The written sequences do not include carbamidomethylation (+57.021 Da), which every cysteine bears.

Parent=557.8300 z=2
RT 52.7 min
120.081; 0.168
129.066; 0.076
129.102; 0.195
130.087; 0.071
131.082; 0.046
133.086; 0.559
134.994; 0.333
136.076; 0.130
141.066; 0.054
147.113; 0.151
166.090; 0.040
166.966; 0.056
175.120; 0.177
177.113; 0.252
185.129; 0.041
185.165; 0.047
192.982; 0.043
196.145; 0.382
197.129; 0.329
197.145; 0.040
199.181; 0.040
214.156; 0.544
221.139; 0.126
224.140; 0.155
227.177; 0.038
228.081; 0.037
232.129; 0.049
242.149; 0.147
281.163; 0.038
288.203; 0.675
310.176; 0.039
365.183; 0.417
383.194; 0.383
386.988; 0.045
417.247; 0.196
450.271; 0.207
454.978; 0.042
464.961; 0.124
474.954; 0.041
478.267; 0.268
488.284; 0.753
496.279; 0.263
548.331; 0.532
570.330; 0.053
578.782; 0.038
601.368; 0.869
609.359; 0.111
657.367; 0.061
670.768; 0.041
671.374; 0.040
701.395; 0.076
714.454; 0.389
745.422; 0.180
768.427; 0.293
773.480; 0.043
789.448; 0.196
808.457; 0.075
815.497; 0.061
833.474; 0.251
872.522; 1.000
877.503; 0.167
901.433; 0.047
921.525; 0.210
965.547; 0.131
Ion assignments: 175.12 (y1); 288.20 (y2); 417.25 (y3); 488.28 (y4); 601.37 (y5); 714.45 (y6); 815.50 (y7); 872.52 (y8); 242.15 (b2); 224.14 (b2-H2O); 281.16 (b3-H2O); 383.19 (b4-NH3); 496.28 (b5-NH3); 609.36 (b6-NH3); 808.46 (b8-H2O); 214.16 (a2); 548.33 (p-H2O++); 185.13 (int. LA); 199.18 (int. LL-CO); 227.18 (int. LL)
Proposed sequence: QIGTLLAELR via the M+1 peak
Match probability: 85%
PTMs: none | Share of listed intensity explained: 51% | Protein: E3 ubiquitin-protein ligase HUWE1 (HUWE1, Q7Z6Z7) | Position in protein: 3637-3646 | Order taken from the database: Q1-I2

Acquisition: organism=Homo sapiens. Proteins were cut into peptides with trypsin. Peptide fragmentation: HCD.